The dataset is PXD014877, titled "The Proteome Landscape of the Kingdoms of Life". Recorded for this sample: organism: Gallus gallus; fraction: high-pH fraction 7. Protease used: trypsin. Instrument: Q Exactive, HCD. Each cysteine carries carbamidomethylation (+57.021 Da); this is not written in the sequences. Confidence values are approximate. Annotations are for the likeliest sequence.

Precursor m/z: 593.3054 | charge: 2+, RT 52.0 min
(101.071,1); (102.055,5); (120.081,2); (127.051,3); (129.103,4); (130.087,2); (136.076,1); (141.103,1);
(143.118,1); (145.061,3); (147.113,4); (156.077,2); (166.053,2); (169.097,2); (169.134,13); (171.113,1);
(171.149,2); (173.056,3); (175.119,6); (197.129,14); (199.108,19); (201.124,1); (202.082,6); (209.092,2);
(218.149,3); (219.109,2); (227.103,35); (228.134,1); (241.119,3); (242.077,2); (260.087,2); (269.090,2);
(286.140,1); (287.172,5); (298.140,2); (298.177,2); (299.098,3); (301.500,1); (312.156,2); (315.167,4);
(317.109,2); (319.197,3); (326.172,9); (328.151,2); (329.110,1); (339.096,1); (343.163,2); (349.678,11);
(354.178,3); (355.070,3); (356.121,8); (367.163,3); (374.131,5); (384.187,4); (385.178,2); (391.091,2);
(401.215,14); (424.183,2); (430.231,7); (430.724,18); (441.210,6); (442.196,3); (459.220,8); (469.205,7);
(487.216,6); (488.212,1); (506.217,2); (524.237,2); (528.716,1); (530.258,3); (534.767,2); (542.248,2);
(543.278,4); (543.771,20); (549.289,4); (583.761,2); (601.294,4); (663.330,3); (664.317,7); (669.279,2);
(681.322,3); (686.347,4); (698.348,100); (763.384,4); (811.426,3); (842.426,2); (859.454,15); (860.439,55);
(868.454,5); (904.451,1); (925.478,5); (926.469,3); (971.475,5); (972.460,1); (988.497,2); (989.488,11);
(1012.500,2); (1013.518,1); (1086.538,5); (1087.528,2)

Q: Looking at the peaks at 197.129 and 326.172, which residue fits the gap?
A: Between the peaks lies a gap of 129.043, matching glutamate (E), for which the residue mass is 129.043.

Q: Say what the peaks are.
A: 102.055 (imm E), 129.103 (y1-H2O), 130.087 (y1-NH3), 147.113 (y1), 169.134 (a2), 197.129 (b2), 201.124 (y2-NH3), 218.149 (y2), 298.177 (a3), 312.156 (internal PVD), 319.197 (y3), 326.172 (b3), 430.231 (y4-H2O), 430.724 (y8²⁺), 534.767 (y10-H2O²⁺), 542.248 (internal PVDTQ[Deamidated]), 543.771 (y10²⁺), 549.289 (y5), 664.317 (y6), 763.384 (y7), 842.426 (y8-H2O), 860.439 (y8), 971.475 (y9-H2O), 972.460 (y9-NH3), 989.488 (y9), 1086.538 (y10)

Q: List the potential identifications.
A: VPEPVDTQ[Deamidated]TAK
Match confidence: 0.95